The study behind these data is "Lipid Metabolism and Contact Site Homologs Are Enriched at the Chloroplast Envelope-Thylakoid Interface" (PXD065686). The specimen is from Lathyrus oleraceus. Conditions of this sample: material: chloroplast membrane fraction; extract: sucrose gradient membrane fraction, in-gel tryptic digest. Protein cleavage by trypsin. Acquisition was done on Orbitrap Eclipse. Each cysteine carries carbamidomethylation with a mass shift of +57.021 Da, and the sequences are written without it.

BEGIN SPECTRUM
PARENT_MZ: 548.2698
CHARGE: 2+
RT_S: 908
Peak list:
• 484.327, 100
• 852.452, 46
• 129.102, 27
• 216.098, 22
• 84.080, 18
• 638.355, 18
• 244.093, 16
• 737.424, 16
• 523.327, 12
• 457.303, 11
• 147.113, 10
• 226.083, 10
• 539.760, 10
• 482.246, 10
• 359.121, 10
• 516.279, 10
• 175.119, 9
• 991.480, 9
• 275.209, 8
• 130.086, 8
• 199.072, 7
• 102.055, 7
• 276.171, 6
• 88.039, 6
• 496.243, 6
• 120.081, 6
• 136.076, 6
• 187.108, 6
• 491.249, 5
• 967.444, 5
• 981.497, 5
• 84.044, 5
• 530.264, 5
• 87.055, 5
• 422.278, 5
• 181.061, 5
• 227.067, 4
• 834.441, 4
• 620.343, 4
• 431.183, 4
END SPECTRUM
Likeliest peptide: NEDVDTFKK
P(correct): 99%
Formula: C47H74N12O18
Theoretical neutral mass: 1094.5244 Da
Precursor mass error: +0.6 ppm
Share of listed intensity explained: 64%
Backbone bonds with an ion: 8 of 8
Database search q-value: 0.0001
Source protein: Uncharacterized protein (KIW84_042323, A0A9D4XFB2)
Protein's organism: Pisum sativum
Residues the ladder does not order: none
Matched peaks:
84.044 → E-H2O immonium
84.080 → K-NH3 immonium
87.055 → a1
88.039 → D immonium
102.055 → E immonium
120.081 → F immonium
129.102 → y1-H2O
130.086 → y1-NH3
147.113 → y1
216.098 → a2
226.083 → b2-H2O
227.067 → b2-NH3
244.093 → b2
275.209 → y2
276.171 → internal FK
359.121 → b3
422.278 → y3
431.183 → internal DVDT
482.246 → y8-H2O++
491.249 → y8++
523.327 → y4
539.760 → p-NH3++
620.343 → y5-H2O
638.355 → y5
737.424 → y6
834.441 → y7-H2O
852.452 → y7
981.497 → y8